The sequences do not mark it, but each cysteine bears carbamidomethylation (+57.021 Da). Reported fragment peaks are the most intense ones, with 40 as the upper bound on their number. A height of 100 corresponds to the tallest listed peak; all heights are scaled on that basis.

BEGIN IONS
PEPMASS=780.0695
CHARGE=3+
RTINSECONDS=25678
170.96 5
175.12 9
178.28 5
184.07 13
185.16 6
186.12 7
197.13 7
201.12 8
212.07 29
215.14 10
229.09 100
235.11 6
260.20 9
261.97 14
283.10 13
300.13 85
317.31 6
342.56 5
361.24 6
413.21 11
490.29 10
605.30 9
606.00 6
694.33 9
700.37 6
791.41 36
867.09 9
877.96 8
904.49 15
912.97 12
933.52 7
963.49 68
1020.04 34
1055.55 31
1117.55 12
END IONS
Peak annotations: y2 +IK 260.20 | y3 +T 361.24 | y4 +E 490.29 | y5 +D 605.30 | y7 +SV 791.41 | y8 +L 904.49 | y17++ 912.97 | y18++ +T 963.49 | y19++ +I 1020.04 | y20++ +A 1055.55 | b2 +NN 229.09 | b3 +A 300.13 | b4 +I 413.21 | b2-NH3 212.07 | b3-NH3 283.10 | int IT-H2O 197.13 | int LS 201.12 | int IT 215.14
Top hit: NNAITAAVEAACLILSVDETIK + a sodium ion in place of a proton (+21.982 Da) (site open)
Estimated probability: 40%
Not ruled out: none in contention
Measured neutral mass: 2337.187 Da

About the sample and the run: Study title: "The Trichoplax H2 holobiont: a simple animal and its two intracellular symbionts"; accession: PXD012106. Organism(s): Trichoplax sp. H2. The sample: material: whole animals. The digesting enzyme was trypsin. Run on Q Exactive, fragmented with HCD.